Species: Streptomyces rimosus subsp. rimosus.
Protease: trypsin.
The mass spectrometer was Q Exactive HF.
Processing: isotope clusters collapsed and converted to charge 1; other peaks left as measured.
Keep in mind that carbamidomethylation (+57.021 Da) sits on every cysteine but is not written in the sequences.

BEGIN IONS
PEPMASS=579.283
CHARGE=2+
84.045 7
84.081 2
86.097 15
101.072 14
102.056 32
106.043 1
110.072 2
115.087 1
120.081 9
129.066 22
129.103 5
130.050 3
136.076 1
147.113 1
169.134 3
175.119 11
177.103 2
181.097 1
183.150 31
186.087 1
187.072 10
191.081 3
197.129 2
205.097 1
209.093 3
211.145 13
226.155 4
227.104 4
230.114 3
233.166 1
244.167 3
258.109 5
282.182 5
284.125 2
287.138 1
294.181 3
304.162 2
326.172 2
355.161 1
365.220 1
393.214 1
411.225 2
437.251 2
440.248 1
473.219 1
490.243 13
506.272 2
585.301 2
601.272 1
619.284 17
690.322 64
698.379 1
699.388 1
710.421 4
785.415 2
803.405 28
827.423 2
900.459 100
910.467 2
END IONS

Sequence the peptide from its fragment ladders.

The neutral mass of the precursor (m/z 579.283, 2+) is 1156.551 Da.

y ladder, read from the C-terminal end, beginning with water plus a proton (19.018):
y1 175.119: +156.101 = R
y2 304.162: +129.043 = E
y3 490.243: +186.081 = W
y4 619.284: +129.041 = E
y5 690.322: +71.038 = A
y6 803.405: +113.083 = L/I
y7 900.459: +97.054 = P
From the last y ion to the whole peptide (MH+): 257.10 = a gap, perhaps A + W, or C(+57.02) + P, or E + Q

b series, reading in from the N-terminus, initial value a proton (1.007):
b? 129.066: +128.059 = a gap, perhaps Q, or A + G
b? 258.109: +129.043 = E
b? 355.161: +97.052 = P

Result: [128.059]EPLAEWER, incomplete where a mass is shown. Each L may be isoleucine.

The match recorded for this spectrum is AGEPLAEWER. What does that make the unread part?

- AG: calculated 128.059, observed 128.059
Calculated mass 1156.551 Da; observed 1156.551 Da.

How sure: 99%
Interpreted peaks: immonium E-H2O at 84.045, immonium L/I at 86.097, a2 at 101.072, immonium E at 102.056, b2 at 129.066, y1 at 175.119, int PL-CO at 183.150, int GE at 187.072, int EP-H2O at 209.093, int PL at 211.145, int EP at 227.104, a3 at 230.114, b3 at 258.109, int PLA at 282.182, int GEP at 284.125, y2-NH3 at 287.138, y2 at 304.162, b4 at 355.161, int EPLA at 411.225, y3-NH3 at 473.219, y3 at 490.243, y4-H2O at 601.272, y4 at 619.284, y5 at 690.322, y6 at 803.405, y7 at 900.459